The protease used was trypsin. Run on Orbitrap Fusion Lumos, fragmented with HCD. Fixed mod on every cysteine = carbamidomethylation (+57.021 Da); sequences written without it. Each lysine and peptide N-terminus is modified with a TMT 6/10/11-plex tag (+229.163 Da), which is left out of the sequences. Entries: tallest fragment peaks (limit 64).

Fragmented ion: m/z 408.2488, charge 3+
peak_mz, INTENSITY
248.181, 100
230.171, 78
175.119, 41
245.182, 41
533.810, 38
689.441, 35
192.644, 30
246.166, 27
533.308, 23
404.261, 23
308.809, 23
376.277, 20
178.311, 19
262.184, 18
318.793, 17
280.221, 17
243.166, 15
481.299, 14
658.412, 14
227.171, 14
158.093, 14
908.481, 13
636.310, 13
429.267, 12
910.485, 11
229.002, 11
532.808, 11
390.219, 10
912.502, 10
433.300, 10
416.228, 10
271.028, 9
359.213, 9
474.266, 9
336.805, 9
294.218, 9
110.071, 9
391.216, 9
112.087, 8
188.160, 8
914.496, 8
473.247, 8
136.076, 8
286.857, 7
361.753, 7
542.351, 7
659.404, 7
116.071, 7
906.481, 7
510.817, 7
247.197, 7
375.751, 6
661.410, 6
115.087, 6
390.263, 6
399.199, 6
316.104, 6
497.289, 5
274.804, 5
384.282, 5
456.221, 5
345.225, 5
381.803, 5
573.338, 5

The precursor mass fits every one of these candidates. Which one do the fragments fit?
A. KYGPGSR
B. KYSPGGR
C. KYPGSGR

Candidate A: KYGPGSR. Matches (b and y ions) = 8 for A, 5 for B and 5 for C.

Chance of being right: 0.98
Peak labels: {"175.119": "y1", "416.228": "y4", "473.247": "y5", "636.310": "y6", "294.218": "b1++", "375.751": "b2++", "404.261": "b3++", "481.299": "b5++", "158.093": "y1-NH3", "399.199": "y4-NH3", "456.221": "y5-NH3", "112.087": "Imm-R-NH3", "136.076": "Imm-Y", "230.171": "cleaved tag"}